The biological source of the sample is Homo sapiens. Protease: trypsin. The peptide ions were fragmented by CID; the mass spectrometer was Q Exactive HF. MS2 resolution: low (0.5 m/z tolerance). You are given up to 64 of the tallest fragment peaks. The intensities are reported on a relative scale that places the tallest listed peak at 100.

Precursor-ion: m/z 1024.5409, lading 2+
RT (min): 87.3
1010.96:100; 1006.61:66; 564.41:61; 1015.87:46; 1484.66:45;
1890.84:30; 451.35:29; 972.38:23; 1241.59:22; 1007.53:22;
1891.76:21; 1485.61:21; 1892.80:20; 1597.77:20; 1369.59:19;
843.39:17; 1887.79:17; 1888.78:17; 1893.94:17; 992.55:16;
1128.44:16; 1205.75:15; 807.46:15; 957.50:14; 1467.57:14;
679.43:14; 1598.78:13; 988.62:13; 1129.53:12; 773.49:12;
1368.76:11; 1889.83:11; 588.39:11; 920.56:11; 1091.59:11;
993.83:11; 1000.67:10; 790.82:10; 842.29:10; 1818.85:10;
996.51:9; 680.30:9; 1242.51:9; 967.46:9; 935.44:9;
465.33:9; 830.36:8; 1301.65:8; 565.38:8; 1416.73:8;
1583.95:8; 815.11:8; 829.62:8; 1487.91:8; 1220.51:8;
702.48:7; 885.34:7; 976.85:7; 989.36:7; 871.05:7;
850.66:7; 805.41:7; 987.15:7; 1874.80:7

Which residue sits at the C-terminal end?
K, lysine.

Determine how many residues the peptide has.
Peptide length = 12 residues.

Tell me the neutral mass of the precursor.
Taking the proton mass 1.00728 off the m/z and then multiplying by 2 gives 2047.067 Da.

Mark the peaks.
y1+ +K(tmtpro) (451.35) | y2+ +L (564.41) | y3+ +D (679.43) | y4+ +Q (807.46) | y5+ +L (920.56) | y7+ +GN (1091.59) | y8+ +N (1205.75) | y9+ +Y (1368.76) | y11+ +SQ (1583.95) | b1+ +(tmtpro)-C(cam) (465.33) | b3+ +SQ (680.30) | b4+ +Y (843.39) | b5+ +N (957.50) | b7+ +GN (1128.44) | b8+ +L (1241.59) | b9+ +Q (1369.59) | b10+ +D (1484.66) | b11+ +L (1597.77) | b6-H2O+ (996.51) | b10-NH3+ (1467.57) | p-H2O++ (1015.87) | y2+ iso1 (565.38) | b7+ iso1 (1129.53) | b8+ iso1 (1242.51) | b10+ iso1 (1485.61) | b11+ iso1 (1598.78)

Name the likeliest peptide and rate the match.
(tmtpro)-C(cam)SQYNGNLQDLK(tmtpro) 0.99

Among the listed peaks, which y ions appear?
y1, y2, y3, y4, y5, y7, y8, y9 and y11.

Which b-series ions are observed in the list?
b1, b3, b4, b5, b7, b8, b9, b10 and b11.